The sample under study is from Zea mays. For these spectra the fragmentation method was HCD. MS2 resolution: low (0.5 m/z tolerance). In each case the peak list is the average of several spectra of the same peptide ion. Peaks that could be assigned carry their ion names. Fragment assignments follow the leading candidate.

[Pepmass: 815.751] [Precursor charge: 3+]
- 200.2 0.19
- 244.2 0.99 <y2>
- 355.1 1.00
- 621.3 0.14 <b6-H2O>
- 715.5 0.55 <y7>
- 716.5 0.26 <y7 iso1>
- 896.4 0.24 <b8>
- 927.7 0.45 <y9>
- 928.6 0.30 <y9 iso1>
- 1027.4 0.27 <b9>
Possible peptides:
1. FFEGSAEQMYQSLIVTLGSLPK | 60%